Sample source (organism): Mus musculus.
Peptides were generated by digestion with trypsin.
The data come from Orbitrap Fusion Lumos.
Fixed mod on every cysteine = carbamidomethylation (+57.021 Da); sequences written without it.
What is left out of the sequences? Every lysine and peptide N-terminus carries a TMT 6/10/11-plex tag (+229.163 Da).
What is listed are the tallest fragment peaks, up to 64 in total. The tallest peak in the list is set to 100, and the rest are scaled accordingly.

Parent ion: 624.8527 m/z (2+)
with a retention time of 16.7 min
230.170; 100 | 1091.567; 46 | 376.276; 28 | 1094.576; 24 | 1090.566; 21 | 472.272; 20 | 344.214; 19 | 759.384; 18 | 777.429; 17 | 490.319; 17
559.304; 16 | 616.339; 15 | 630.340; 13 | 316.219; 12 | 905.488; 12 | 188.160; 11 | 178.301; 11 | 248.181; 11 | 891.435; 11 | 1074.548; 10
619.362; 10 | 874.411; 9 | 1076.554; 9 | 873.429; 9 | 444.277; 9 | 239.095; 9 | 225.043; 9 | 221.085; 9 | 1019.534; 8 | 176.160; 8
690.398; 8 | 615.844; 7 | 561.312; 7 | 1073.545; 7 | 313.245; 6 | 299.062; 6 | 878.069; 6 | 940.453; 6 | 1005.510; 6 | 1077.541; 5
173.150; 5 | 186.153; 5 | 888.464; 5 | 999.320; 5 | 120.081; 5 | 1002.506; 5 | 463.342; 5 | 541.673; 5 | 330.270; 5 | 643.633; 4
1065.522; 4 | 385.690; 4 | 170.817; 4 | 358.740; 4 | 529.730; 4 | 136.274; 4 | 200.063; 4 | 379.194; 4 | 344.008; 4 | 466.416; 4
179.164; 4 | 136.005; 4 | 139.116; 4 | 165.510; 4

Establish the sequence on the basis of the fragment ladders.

In neutral form, the 2+ precursor at m/z 624.8527 has a mass of 1247.691 Da.

The y series goes from the C-terminus, and its starting value is water plus a proton (19.018):
y1 376.276: +357.258 = K(+229.16)
y2 490.319: +114.043 = N
y3 619.362: +129.043 = E
y4 690.398: +71.036 = A
y5 777.429: +87.031 = S
y6 905.488: +128.059 = Q
Whole peptide (MH+) minus the last y ion: 343.21 = N with the terminal +229.16

b series, read from the N-terminus, beginning at a proton (1.007):
b1 344.214: +343.207 = N with the terminal +229.16
b2 472.272: +128.058 = Q
b3 559.304: +87.032 = S
b4 630.340: +71.036 = A
b5 759.384: +129.044 = E
b6 873.429: +114.045 = N
Remainder from the last b ion to MH+ minus water: 357.26 = K(+229.16)

Record: peptide NQSAENK, matched; mass 1247.688 Da, calculated.

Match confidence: secure
Marked peaks:
ion	m/z
whole tag	230.170
y1	376.276
b2	472.272
b1	344.214
b5	759.384
y5	777.429
y2	490.319
b3	559.304
precursor-17(2+)	616.339
b4	630.340
a1	316.219
y6	905.488
y3	619.362
b6	873.429
a2	444.277
y4	690.398
precursor-18(2+)	615.844
y6-17	888.464